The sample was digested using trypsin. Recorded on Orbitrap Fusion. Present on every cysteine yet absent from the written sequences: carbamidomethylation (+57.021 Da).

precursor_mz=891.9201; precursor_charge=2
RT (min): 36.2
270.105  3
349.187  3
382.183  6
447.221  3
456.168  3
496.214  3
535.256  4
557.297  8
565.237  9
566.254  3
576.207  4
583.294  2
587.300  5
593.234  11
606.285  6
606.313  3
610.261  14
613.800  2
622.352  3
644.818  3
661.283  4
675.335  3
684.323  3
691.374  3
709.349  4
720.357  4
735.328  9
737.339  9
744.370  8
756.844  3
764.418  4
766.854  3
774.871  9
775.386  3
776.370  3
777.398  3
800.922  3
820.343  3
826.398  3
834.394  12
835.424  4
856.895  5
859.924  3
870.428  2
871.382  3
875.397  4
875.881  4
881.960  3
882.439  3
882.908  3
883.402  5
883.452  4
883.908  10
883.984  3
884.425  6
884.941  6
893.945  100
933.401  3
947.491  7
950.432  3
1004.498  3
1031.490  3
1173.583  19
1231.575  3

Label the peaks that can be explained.
349.187 [y3 +MAK]; 535.256 [y5 +DA]; 606.285 [y6 +A]; 735.328 [y7 +E]; 834.394 [y8 +V]; 947.491 [y9 +L]; 1173.583 [y11 +PE]; 587.300 [y11++]; 774.871 [y14++ +FNN]; 382.183 [b3 +AYF]; 496.214 [b4 +N]; 610.261 [b5 +N]; 593.234 [b5-NH3]; 1031.490 [b9-NH3]; 1231.575 [b11-NH3]; 882.908 [precursor-H2O++]; 883.402 [precursor-NH3++]; 883.908 [precursor-NH3++ isotope]

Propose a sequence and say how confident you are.
AYFNNPELVEADAMAK
Probability: 99%

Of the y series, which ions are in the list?
y3, y5, y6, y7, y8, y9, y11 and y14.